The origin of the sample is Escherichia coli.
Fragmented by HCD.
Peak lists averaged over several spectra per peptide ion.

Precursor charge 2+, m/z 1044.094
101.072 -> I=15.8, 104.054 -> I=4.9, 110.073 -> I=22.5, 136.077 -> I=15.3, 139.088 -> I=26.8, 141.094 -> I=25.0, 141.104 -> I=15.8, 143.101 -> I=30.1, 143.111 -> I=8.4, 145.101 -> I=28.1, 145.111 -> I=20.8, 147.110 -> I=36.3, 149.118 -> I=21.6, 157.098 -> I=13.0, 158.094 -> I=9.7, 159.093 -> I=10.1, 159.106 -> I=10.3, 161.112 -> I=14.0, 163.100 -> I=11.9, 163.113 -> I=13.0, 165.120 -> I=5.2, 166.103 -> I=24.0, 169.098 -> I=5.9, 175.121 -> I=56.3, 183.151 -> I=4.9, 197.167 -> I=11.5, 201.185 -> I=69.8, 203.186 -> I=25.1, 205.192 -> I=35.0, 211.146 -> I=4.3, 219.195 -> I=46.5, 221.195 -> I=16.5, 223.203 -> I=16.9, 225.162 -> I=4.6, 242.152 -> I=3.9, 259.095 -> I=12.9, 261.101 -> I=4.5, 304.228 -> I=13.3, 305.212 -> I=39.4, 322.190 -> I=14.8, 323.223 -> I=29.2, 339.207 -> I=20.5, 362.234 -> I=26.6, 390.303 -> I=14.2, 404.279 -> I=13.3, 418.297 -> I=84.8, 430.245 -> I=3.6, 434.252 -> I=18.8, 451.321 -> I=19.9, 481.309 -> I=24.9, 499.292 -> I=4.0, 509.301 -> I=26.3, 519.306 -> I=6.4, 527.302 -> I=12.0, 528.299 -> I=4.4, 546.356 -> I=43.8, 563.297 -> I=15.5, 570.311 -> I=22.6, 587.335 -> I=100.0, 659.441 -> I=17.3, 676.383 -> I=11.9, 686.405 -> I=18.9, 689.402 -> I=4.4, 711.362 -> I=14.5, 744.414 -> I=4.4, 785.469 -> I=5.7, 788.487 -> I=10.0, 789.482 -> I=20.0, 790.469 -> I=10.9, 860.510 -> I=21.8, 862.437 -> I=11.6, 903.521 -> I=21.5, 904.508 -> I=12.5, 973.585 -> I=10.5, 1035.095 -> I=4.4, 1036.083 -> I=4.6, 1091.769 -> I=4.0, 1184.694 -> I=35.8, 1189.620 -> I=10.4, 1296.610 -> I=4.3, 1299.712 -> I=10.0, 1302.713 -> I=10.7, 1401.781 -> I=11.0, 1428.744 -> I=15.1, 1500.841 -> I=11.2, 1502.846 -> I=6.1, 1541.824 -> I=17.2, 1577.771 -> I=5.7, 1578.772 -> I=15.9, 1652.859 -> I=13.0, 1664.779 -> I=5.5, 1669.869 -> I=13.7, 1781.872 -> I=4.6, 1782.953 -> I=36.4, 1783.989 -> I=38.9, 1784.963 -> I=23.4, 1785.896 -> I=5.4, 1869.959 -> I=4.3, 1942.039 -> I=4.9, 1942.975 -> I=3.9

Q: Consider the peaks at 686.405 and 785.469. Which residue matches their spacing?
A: Difference 99.064, in line with valine (V) (residue mass 99.068).

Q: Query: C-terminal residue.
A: Arginine, written R.

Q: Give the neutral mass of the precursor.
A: In daltons, 2086.173, from (m/z − 1.00728) × 2.

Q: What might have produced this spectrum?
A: {"[+304.2054]-LQLEDGTQLVVPPAFR": 0.99}

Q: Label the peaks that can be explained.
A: 175.121 (y1+); 322.190 (y2+); 587.335 (y5+); 686.405 (y6+); 785.469 (y7+); 1184.694 (y11+); 1299.712 (y12+); 1428.744 (y13+); 1541.824 (y14+); 1669.869 (y15+); 418.297 (b1+); 546.356 (b2+); 659.441 (b3+); 788.487 (b4+); 903.521 (b5+); 1189.620 (b8+); 1302.713 (b9+); 1401.781 (b10+); 1500.841 (b11+); 158.094 (y1-NH3+); 570.311 (y5-NH3+); 1652.859 (y15-NH3+); 390.303 (a1+); 1035.095 (precursor-H2O++); 101.072 (Imm-Q); 305.212 (tag ion)

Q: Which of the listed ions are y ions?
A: y1, y2, y5, y6, y7, y11, y12, y13, y14 and y15.

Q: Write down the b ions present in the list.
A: b1, b2, b3, b4, b5, b8, b9, b10 and b11.

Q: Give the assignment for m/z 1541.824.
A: m/z 1541.824 represents y14+, namely the last 14 residues (LEDGTQLVVPPAFR), charge 1+.

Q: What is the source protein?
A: Sensor histidine kinase EnvZ (envZ, P0AEJ4), residues 62 to 77.